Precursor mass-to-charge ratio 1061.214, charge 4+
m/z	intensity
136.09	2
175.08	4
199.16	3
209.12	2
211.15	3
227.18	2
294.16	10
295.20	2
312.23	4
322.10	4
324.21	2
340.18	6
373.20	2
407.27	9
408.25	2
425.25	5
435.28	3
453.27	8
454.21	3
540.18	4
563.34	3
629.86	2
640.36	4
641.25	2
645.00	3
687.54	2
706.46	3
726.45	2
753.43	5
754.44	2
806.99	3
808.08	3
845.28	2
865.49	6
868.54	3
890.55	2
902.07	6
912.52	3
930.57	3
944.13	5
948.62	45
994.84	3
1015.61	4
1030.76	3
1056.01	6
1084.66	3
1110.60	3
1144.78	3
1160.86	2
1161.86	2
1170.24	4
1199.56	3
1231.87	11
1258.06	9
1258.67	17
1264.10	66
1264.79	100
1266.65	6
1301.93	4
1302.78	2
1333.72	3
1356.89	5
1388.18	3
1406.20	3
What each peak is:
Y immonium	136.09
y1	175.08
a2	199.16
b2-H2O	209.12
b2	227.18
y2-H2O	294.16
b3-H2O	322.10
b3	340.18
y3-H2O	407.27
y3	425.25
b4	453.27
y10++	629.86
y5	640.36
y5 isotope	641.25
y6	753.43
y6 isotope	754.44
y7	868.54
y16++	902.07
y8	1015.61
y31+++	1231.87
y32-H2O+++	1258.06
y10	1258.67
y32+++	1264.10
Potential peptides:
* EPLLPPDDDTRDNVYYYDEEGGGEEDQDFDLSQLHR [very high, 99%]
Modifications: none | Molecular formula: C182H261N47O71 | Theoretical neutral mass: 4240.8257 Da | Share of listed intensity explained: 41% | Bonds covered: 12 of 35 | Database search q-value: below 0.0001 | Residues whose order the peaks leave open: E1-P2, P6-E20, G21-D26, Q27-D28, S32-Q33, L34-H35

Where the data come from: The sample analysed here came from Mus musculus. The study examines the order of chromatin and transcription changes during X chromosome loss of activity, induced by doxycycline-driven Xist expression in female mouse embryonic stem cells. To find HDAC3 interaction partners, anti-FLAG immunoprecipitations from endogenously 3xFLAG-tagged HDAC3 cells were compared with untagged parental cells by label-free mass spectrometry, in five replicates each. Experimental condition: strain: TX1072 female embryonic stem cell line or derived clone; material: embryonic stem cell nuclear extract; extract: anti-FLAG immunoprecipitation, on-bead digest. The sample was digested using trypsin. Fragmentation was carried out by HCD, with Orbitrap Fusion as the instrument. Fragment tolerance: 0.5 m/z.